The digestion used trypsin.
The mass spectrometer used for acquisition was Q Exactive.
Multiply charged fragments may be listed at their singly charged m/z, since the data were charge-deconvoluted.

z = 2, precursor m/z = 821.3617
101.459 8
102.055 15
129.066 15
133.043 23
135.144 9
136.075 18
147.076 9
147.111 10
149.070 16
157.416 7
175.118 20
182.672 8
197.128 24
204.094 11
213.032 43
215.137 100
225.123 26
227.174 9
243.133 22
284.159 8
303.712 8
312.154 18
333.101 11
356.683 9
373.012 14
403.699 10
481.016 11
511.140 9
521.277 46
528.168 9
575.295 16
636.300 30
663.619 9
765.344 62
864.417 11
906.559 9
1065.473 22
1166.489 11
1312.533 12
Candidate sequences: {"EISSC(cam)SNVEDFQAR": "99%"}
Modified residues: carbamidomethylation on C5
Chemical formula: C66H104N20O27S
Intensity explained: 56%
Bonds covered: 8 of 13
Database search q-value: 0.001
Measured neutral mass: 1640.709 Da
Order taken from the database: E1-I2, S4-C5, S6-N7, F11-A13
Ions assigned:
101.459 8 unknown
102.055 15 a1
129.066 15 unknown
133.043 23 Imm-C(cam)
135.144 9 unknown
136.075 18 unknown
147.076 9 unknown
147.111 10 unknown
149.070 16 unknown
157.416 7 unknown
175.118 20 y1
182.672 8 unknown
197.128 24 unknown
204.094 11 unknown
213.032 43 unknown
215.137 100 a2
225.123 26 b2-H2O
227.174 9 unknown
243.133 22 b2
284.159 8 unknown
303.712 8 unknown
312.154 18 b3-H2O
333.101 11 unknown
356.683 9 unknown
373.012 14 unknown
403.699 10 unknown
481.016 11 unknown
511.140 9 unknown
521.277 46 y4
528.168 9 unknown
575.295 16 unknown
636.300 30 y5
663.619 9 unknown
765.344 62 y6
864.417 11 y7
906.559 9 unknown
1065.473 22 y9
1166.489 11 unknown
1312.533 12 y11